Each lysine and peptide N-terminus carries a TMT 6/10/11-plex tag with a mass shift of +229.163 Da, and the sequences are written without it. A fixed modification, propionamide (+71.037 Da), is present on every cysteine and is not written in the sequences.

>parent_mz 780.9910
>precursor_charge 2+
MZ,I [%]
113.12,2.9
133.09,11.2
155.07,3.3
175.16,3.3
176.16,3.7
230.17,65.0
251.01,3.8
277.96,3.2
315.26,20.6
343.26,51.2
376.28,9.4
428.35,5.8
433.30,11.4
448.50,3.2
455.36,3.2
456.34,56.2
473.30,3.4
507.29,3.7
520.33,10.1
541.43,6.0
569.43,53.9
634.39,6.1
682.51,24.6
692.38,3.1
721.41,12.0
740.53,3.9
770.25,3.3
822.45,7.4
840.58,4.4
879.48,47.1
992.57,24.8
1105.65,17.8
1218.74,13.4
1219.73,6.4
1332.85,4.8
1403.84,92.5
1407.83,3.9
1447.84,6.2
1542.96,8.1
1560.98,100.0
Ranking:
* LLLLGTSNSGK (confidence 99%)
Mods: only the fixed ones | Elemental formula: C64[13C]8H127N15[15N]2O20 | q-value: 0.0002 | Protein match: Guanine nucleotide-binding protein G(z) subunit alpha (Gnaz, O70443) | Residues: 36-46 | Taxon: Mus musculus | Order not shown by the fragments: S7-N8
What each peak is: {"230.17": "intact tag", "315.26": "a1+", "343.26": "b1+", "376.28": "y1+", "433.30": "y2+", "456.34": "b2+", "520.33": "y3+", "541.43": "a3+", "569.43": "b3+", "682.51": "b4+", "721.41": "y5+", "822.45": "y6+", "840.58": "b6+", "879.48": "y7+", "992.57": "y8+", "1105.65": "y9+", "1218.74": "y10+", "1560.98": "p+"}

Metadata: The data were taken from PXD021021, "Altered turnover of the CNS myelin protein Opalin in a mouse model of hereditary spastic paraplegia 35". Sample species: Mus musculus. The study asks how loss of fatty acid 2-hydroxylase (FA2H), the cause of spastic paraplegia 35, changes the protein make-up of central nervous system myelin. Brain myelin from wild-type and FA2H knockout mice aged 6, 13 and 17 months was compared by TMT-labelled quantitative proteomics. Experimental condition: material: brain myelin; mixed conditions: wild type and FA2H knockout at 6, 13 and 17 months. Protease for the digest: trypsin. Tandem mass spectra were obtained on LTQ Orbitrap Velos. The peak lists were processed by MaxQuant, which moves fragments of known charge to their 1+ m/z.